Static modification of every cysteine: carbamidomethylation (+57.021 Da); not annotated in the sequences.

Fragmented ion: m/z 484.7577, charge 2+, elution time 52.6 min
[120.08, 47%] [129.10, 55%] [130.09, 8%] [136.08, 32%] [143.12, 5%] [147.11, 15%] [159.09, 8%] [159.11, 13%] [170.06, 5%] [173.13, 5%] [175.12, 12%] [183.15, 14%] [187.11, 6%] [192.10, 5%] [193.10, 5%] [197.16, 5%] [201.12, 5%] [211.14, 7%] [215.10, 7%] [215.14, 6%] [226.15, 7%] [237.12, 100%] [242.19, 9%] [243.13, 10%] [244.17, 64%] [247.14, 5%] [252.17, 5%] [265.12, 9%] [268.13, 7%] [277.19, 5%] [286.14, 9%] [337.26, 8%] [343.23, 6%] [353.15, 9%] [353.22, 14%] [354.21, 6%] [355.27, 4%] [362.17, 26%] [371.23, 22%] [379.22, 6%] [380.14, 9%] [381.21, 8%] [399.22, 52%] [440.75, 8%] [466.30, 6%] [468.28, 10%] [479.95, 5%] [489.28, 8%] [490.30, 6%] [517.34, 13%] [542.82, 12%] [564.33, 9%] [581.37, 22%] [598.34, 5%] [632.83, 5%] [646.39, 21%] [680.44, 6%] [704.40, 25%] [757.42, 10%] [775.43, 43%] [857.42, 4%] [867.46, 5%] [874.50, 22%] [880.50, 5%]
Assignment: TYDVFVPK, probability 99%
Mods: none | Theoretical neutral mass: 967.5015 Da | Precursor error: -0.7 ppm | Bond coverage: 7 of 7 | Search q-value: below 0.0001 | Taxon: Dicentrarchus labrax | Measured neutral mass: 967.501 Da | Residues whose order the peaks leave open: none
Identified fragments: {"147.11": "y1", "244.17": "y2", "343.23": "y3", "490.30": "y4", "704.40": "y6", "867.46": "y7", "265.12": "b2", "380.14": "b3", "129.10": "y1-H2O", "130.09": "y1-NH3", "226.15": "y2-H2O", "237.12": "a2", "362.17": "internal DVF", "120.08": "immonium F", "136.08": "immonium Y"}

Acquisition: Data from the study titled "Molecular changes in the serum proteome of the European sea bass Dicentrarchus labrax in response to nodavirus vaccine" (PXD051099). This sample is of Dicentrarchus labrax origin. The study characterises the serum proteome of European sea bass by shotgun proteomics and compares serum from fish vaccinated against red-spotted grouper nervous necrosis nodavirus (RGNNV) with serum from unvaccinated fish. Sample conditions: material: blood serum. The proteins had been digested by trypsin. The spectra were recorded on Orbitrap Exploris 480.